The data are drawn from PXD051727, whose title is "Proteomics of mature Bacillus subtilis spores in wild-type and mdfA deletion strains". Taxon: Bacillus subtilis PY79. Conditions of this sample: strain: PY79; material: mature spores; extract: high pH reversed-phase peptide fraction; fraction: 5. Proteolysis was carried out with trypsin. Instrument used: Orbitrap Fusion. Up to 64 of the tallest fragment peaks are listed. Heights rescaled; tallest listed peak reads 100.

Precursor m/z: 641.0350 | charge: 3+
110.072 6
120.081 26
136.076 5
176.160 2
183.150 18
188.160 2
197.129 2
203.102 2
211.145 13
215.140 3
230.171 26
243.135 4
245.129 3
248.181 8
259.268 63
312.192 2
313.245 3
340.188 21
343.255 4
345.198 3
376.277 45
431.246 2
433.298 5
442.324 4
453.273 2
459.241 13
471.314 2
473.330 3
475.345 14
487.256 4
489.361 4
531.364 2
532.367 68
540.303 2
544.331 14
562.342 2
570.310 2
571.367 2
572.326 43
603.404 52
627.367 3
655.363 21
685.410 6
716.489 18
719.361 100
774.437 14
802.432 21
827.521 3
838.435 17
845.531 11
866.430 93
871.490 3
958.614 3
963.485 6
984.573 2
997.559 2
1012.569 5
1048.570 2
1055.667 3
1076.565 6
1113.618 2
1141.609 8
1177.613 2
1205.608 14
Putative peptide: (+229.16)-DNIM(+15.99)FPLEIAGVK(+229.16) (almost certain)
PTMs: a TMT 6/10/11-plex tag on the N-terminus, oxidation on M4 and a TMT 6/10/11-plex tag on K13; Elemental formula: C82[13C]8H147N17[15N]2O24S; Calculated mass: 1920.0796 Da; Intensity explained: 82%; Bonds covered: 12 of 12; From protein: Methionine import ATP-binding protein MetN (metN, O32169); Taxon: Bacillus subtilis; Residues the ladder does not order: none
Interpreted peaks: 120.081: imm. F, 183.150: int(PL-28), 211.145: int(PL), 215.140: int(LE-28), 230.171: cleaved tag, 243.135: int(LE), 245.129: int(FP), 340.188: int(PLE), 345.198: b1, 376.277: y1, 431.246: a2, 453.273: int(PLEI), 459.241: b2, 475.345: y2, 487.256: int(FPLE), 532.367: y3, 544.331: a3, 572.326: b3, 603.404: y4, 655.363: b4-64, 716.489: y5, 719.361: b4, 802.432: b5-64, 827.521: y6-18, 838.435: a5, 845.531: y6, 866.430: b5, 958.614: y7, 963.485: b6, 1012.569: b7-64, 1048.570: a7, 1055.667: y8, 1076.565: b7, 1141.609: b8-64, 1177.613: a8, 1205.608: b8